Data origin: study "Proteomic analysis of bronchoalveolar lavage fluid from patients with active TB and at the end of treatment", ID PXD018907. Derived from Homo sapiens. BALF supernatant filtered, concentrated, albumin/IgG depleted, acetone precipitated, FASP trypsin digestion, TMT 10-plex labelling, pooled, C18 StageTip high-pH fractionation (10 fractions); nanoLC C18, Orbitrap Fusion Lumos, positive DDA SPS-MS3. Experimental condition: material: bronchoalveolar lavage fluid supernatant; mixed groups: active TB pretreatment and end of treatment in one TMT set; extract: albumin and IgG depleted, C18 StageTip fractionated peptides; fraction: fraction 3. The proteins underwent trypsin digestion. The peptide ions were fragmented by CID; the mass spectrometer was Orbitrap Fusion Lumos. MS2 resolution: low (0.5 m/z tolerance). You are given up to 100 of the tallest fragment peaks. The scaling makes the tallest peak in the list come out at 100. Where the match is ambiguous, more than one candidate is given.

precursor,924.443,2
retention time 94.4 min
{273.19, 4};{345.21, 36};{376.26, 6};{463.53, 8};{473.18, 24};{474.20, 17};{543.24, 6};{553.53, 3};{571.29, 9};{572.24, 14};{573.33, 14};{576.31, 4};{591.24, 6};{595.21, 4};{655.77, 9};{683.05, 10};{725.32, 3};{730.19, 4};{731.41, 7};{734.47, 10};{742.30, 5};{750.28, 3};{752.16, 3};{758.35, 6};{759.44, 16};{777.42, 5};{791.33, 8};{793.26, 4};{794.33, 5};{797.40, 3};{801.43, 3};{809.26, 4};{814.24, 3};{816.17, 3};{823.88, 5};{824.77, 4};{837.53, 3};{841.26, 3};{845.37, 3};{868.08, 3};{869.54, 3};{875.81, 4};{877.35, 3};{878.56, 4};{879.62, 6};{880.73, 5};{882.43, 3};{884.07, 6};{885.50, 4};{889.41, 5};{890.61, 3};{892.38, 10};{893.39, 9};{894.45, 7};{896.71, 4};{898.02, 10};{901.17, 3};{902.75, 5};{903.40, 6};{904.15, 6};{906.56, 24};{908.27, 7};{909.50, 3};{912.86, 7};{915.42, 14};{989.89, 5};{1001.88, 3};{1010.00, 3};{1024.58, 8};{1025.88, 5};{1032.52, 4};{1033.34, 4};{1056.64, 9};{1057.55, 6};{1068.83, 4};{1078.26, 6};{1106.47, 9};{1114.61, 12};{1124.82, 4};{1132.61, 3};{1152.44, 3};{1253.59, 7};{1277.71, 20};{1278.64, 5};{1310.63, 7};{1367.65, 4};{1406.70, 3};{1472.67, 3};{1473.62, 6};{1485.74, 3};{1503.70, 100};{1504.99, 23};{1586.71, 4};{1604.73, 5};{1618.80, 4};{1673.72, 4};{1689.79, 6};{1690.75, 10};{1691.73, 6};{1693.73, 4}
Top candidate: (+229.16)-DPEYGEWFGYLSR 0.99
Chemical formula: C84[13C]4H119N18[15N]O25; Backbone bonds with an ion: 11 of 12; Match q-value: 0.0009; From protein: N-acylglucosamine 2-epimerase (RENBP, P51606); Taxon: Homo sapiens; Neutral mass: 1846.871 Da; Order not fixed by the main ion series: E6-W7
Labelled peaks: y5 595.21, y6 742.30, y9 1114.61, y10 1277.71, y11 1406.70, y12 1503.70, b1 345.21, b3 571.29, b4 734.47, b5 791.33, b7 1106.47, b8 1253.59, b9 1310.63, b10 1473.62, b11 1586.71, b12 1673.72, y6-NH3 725.32, y12-H2O 1485.74, a3 543.24, a6 892.38, precursor-H2O++ 915.42, y10 isotope 1278.64